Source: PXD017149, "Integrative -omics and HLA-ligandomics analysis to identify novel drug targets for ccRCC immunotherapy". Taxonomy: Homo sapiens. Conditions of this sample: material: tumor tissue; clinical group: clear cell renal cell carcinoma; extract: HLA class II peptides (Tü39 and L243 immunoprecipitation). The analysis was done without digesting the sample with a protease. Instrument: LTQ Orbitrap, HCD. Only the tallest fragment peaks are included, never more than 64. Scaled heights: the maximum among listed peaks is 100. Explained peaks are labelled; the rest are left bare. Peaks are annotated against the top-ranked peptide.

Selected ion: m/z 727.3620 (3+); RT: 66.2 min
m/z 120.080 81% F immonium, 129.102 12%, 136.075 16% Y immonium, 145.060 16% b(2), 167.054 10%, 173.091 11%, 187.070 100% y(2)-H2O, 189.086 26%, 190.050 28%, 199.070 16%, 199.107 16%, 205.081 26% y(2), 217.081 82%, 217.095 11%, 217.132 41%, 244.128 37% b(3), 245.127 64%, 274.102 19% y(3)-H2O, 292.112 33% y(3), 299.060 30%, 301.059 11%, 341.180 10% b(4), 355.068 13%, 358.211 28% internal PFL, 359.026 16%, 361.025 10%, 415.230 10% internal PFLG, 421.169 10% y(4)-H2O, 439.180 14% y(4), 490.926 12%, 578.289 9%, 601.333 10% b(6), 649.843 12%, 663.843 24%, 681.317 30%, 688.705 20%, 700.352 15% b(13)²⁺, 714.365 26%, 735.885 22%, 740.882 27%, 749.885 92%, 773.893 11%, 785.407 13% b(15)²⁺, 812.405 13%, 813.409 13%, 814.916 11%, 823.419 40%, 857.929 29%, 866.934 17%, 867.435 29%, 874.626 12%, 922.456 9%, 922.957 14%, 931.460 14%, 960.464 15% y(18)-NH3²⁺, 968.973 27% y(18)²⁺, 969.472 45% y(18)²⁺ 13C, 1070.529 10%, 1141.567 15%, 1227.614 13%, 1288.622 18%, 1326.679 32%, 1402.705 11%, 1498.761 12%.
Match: SGVPFLGPYHKESAVTAFSEG [0.99]
Precursor mass error: +2.6 ppm
Share of listed intensity explained: 34%
Backbone bonds with an ion: 9 of 20
Order not fixed by the main ion series: S1-G2, F5-L6, G7-S13, A14-V15, T16-A17, E20-G21